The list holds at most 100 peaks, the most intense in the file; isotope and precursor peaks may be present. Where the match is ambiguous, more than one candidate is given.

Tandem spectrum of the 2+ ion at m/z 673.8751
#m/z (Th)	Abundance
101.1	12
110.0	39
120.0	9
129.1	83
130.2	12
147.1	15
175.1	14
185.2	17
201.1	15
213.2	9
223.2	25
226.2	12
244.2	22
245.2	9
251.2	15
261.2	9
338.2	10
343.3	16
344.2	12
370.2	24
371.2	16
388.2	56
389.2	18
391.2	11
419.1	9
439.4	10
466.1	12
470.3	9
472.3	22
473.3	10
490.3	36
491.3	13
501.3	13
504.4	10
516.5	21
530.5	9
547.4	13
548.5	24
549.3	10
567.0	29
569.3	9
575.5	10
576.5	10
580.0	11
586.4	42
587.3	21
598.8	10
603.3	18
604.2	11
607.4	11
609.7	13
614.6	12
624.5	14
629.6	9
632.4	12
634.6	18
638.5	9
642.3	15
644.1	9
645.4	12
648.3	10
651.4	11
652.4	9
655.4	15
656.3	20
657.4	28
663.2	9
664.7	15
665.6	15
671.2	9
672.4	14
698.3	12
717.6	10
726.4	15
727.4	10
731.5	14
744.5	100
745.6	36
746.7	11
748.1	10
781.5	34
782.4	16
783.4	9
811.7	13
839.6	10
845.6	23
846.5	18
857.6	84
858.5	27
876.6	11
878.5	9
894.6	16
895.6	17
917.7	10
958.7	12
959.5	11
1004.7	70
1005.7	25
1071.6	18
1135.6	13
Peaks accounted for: 175.1 y1 +R | 586.4 y5 | 657.4 y6 +A | 744.5 y7 +S | 857.6 y8 +L | 1004.7 y9 +F | 624.5 y11^2+ +DK | 343.3 b3 +VDK | 490.3 b4 +F | 603.3 b5 +L | 244.2 y2-H2O | 569.3 y5-NH3 | 472.3 b4-H2O or y4-NH3 | 491.3 b4 iso1 | 587.3 y5 iso1 | 745.6 y7 iso1 | 1005.7 y9 iso1
Possible identities: {"VDKFLSAPNISR": "firm, 99%"}
Molecular formula: C60H99N17O18 | Theoretical neutral mass: 1345.7354 Da | Mass error: +0.2 ppm | Intensity explained: 31% | Bond coverage: 7 of 11 | From protein: ABC transporter transmembrane region domain-containing protein (TGME49_209190, A0A125YYJ9) | Location: 638-649 | Organism: Toxoplasma gondii | Neutral mass: 1345.736 Da | Residues whose order the peaks leave open: D2-K3, P8-S11

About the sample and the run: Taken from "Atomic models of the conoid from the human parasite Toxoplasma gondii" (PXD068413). The sample originates from Toxoplasma gondii. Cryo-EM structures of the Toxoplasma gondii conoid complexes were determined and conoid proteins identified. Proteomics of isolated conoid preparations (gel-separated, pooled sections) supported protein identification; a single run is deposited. Digestion enzyme: trypsin. The mass spectrometer used for acquisition was Orbitrap Eclipse. Fragment m/z values are accurate only to about 0.5.